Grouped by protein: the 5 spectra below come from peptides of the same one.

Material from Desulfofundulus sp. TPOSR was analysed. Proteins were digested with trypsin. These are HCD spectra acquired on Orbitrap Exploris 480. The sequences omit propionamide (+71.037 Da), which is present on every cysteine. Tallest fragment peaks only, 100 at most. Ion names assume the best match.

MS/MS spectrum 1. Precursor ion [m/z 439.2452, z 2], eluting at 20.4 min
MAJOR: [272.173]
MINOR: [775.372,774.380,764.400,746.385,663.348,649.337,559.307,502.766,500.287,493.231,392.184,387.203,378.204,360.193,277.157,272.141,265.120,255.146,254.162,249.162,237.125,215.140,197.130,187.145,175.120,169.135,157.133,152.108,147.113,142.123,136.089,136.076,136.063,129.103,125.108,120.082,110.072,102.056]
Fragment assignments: y1 +R at 175.120; y2 +P at 272.173; y3 +D at 387.203; y4 +I at 500.287; y5 +Y at 663.348; y6 +T at 764.400; b2 +LT at 215.140; b3 +Y at 378.204; y2-H2O at 254.162; y2-NH3 at 255.146; y6-H2O at 746.385; b2-H2O at 197.130; b3-H2O at 360.193; a2 at 187.145; internal-TY-CO at 237.125; internal-YI-CO at 249.162; internal-TY at 265.120; internal-YI at 277.157; internal-YID at 392.184; internal-TYID at 493.231; immonium Y at 136.076
Top hit: LTYIDPR - almost certain, 99%

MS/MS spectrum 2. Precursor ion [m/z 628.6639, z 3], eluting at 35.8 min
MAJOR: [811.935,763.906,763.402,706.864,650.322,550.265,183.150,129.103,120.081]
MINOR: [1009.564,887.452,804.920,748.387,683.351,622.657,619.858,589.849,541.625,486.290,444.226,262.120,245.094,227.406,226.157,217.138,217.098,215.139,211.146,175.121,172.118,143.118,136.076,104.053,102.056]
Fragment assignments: y1 +R at 175.121; y6 at 887.452; y6++ at 444.226; y8++ +PD at 550.265; y10++ +SI at 650.322; y11++ +L at 706.864; y12++ +L at 763.402; y13++ +P at 811.935; y13+++ at 541.625; b2 +FN at 262.120; b2-NH3 at 245.094; precursor-H2O+++ at 622.657; internal-PL-CO at 183.150; internal-PL at 211.146; immonium E at 102.056; immonium F at 120.081; immonium Y at 136.076; y12++ iso1 at 763.906
Top hit: FNPLLSIPDYEYTRR - almost certain, 99%

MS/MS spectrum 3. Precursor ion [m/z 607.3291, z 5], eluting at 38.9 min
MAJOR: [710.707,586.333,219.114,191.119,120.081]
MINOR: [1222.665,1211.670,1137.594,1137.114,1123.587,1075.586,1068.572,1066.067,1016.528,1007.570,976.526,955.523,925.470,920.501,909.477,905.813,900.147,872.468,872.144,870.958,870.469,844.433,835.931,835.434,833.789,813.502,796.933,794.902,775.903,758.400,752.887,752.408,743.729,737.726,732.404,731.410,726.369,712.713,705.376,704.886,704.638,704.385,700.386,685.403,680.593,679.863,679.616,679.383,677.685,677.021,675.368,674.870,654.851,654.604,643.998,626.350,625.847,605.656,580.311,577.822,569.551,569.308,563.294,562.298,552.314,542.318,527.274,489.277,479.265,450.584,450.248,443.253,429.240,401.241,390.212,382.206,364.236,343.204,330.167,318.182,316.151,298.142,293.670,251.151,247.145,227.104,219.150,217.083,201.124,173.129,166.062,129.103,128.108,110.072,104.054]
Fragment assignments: y3 +QSR at 390.212; y4 +V at 489.277; y5 +P at 586.333; y5++ at 293.670; y6 +V at 685.403; y6++ at 343.204; y7 +K at 813.502; y9 +GH at 1007.570; y10++ +F at 577.822; y11 +G at 1211.670; y12++ +H at 674.870; y12+++ at 450.248; y13++ +L at 731.410; y14++ +M at 796.933; y15++ +F at 870.469; y17++ +AV at 955.523; y19++ +PE at 1068.572; y19+++ at 712.713; y20+++ +H at 758.400; y22+++ +LI at 833.789; y23+++ +D at 872.144; y24+++ +T at 905.813; b2 +AF at 219.114; b3 +V at 318.182; b10 at 1123.587; b10++ at 562.298; y5-NH3 at 569.308; b9-H2O at 976.526; a2 at 191.119; internal-VT-CO at 173.129; internal-VT at 201.124; internal-TD at 217.083; internal-FV-CO at 219.150; internal-PE at 227.104; internal-FV at 247.145; internal-IH at 251.151; internal-PEA at 298.142; internal-VTD at 316.151; internal-TDL at 330.167; internal-LIH at 364.236; internal-VTDL at 429.240; internal-TDLI at 443.253; internal-DLIH at 479.265; immonium M at 104.054; immonium H at 110.072; immonium F at 120.081; y12+++ iso1 at 450.584; y12++ iso1 at 675.368
Top hit: AFVTDLIHPEAVFMLHGFGHKVPVQSR - almost certain, 99%

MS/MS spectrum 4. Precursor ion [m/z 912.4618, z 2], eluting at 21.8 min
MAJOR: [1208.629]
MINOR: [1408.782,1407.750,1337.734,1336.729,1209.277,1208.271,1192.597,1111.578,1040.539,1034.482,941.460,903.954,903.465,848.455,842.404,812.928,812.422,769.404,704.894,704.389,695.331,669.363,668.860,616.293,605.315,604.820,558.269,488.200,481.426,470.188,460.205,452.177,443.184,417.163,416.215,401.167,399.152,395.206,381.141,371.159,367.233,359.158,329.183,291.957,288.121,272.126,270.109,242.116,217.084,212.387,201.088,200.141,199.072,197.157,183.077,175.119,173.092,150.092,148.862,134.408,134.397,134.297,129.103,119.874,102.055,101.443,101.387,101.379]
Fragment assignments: y1 +R at 175.119; y3 +GY at 395.206; y4 +Y at 558.269; y5 +H at 695.331; y6 +F at 842.404; y7 +V at 941.460; y8 +V at 1040.539; y9 +A at 1111.578; y10 +P at 1208.629; y10++ at 604.820; y11 +K at 1336.729; y11++ at 668.860; y12 +A at 1407.750; y12++ at 704.389; y14++ +SE at 812.422; b2 +EA at 201.088; b3 +S at 288.121; b4 +E at 417.163; b5 +A at 488.200; b6 +K at 616.293; b2-H2O at 183.077; b3-H2O at 270.109; b4-H2O at 399.152; b5-H2O at 470.188; a1 at 102.055; a2 at 173.092; a5 at 460.205; precursor-H2O++ at 903.465; precursor-NH3++ at 903.954; internal-SE-H2O at 199.072; internal-AK at 200.141; internal-SE at 217.084; internal-EAK at 329.183; internal-ASEA at 359.158; internal-SEAK at 416.215; y10++ iso1 at 605.315; y11++ iso1 at 669.363; y14++ iso1 at 812.928; y11 iso1 at 1337.734
Top hit: EASEAKPAVVFHYGYR - almost certain, 99%

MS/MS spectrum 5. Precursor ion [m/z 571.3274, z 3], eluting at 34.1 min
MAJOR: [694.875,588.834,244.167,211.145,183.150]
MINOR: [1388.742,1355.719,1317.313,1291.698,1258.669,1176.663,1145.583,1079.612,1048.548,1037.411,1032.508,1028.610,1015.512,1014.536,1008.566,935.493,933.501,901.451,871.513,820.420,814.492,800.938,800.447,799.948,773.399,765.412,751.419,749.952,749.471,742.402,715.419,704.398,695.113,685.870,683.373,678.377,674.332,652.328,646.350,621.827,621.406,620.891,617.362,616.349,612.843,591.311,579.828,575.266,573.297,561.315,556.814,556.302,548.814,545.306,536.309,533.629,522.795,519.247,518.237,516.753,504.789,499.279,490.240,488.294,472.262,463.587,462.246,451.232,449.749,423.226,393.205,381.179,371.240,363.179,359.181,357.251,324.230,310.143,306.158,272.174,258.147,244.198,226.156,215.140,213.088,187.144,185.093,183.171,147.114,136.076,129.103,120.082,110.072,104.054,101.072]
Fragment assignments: y1 +K at 147.114; y2 +P at 244.167; y3 +L at 357.251; y4 +M at 488.294; y5 +Q at 616.349; y6 +V at 715.419; y7 +V at 814.492; y8 +G at 871.513; y9 +H at 1008.566; y9++ at 504.789; y10 +A at 1079.612; y11 +P at 1176.663; y11++ at 588.834; y12 +D at 1291.698; y12++ at 646.350; y13 +P at 1388.742; y13++ at 694.875; y13+++ at 463.587; y14++ +L at 751.419; y15++ +P at 799.948; y15+++ at 533.629; b2 +LP at 211.145; b3 +L at 324.230; b5 +PD at 536.309; b7 +PA at 704.398; b9++ +HG at 449.749; b10++ +V at 499.279; b11++ +V at 548.814; b12++ +Q at 612.843; b13 +M at 1355.719; y1-H2O at 129.103; y2-H2O at 226.156; y13-H2O++ at 685.870; a2 at 183.150; internal-PD-CO at 185.093; internal-PD at 213.088; internal-PAH at 306.158; internal-PDP at 310.143; internal-PAHG at 363.179; internal-PDPA at 381.179; internal-PLPD at 423.226; internal-PAHGV at 462.246; internal-VQML at 472.262; internal-PDPAH at 518.237; internal-PAHGVV at 561.315; immonium Q at 101.072; immonium M at 104.054; immonium H at 110.072; y15++ iso1 at 800.447
Top hit: LPLPDPAHGVVQMLPK - almost certain, 99%

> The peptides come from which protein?
Thiosulfate reductase / polysulfide reductase chain A (SAMN02745219_00144, A0A1M6AHT1, Desulfofundulus thermosubterraneus).

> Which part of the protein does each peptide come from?
LTYIDPR (192-198), EASEAKPAVVFHYGYR (278-293), LPLPDPAHGVVQMLPK (361-376), FNPLLSIPDYEYTRR (394-408), AFVTDLIHPEAVFMLHGFGHKVPVQSR (632-658).

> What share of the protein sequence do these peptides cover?
The covered part amounts to 81 of 694 residues (12%).